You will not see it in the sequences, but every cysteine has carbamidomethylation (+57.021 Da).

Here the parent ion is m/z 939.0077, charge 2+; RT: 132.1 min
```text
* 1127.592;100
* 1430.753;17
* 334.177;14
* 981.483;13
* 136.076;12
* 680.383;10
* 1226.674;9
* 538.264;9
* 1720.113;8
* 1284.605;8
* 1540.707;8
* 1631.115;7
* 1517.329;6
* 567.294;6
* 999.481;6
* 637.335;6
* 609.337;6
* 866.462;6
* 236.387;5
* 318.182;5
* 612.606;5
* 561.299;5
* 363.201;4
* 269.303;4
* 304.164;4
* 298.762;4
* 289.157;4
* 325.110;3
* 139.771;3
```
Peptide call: IGYIGFVPPQIMIWDK
Match confidence: good
Molecular formula: C92H137N19O21S
Monoisotopic mass: 1875.9957 Da
Error: +2.7 ppm
Residues whose order the peaks leave open: I1-Y3, G5-F6, P8-M12, I13-K16
Annotation:
```text
* 1127.592;100 <y(9)>
* 1430.753;17 <y(12)>
* 334.177;14 <b(3)>
* 981.483;13 <?>
* 136.076;12 <imm Y>
* 680.383;10 <int PPQIMI>
* 1226.674;9 <y(10)>
* 538.264;9 <?>
* 1720.113;8 <?>
* 1284.605;8 <?>
* 1540.707;8 <?>
* 1631.115;7 <?>
* 1517.329;6 <?>
* 567.294;6 <int PPQIM>
* 999.481;6 <?>
* 637.335;6 <?>
* 609.337;6 <?>
* 866.462;6 <?>
* 236.387;5 <?>
* 318.182;5 <int IGF>
* 612.606;5 <?>
* 561.299;5 <y(4)>
* 363.201;4 <?>
* 269.303;4 <?>
* 304.164;4 <int GFV>
* 298.762;4 <?>
* 289.157;4 <?>
* 325.110;3 <?>
* 139.771;3 <?>
```

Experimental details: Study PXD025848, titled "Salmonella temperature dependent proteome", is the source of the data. Sample: Salmonella enterica subsp. enterica serovar Typhimurium str. 14028S. The digest was prepared with trypsin. The mass spectrometer used for acquisition was Q Exactive.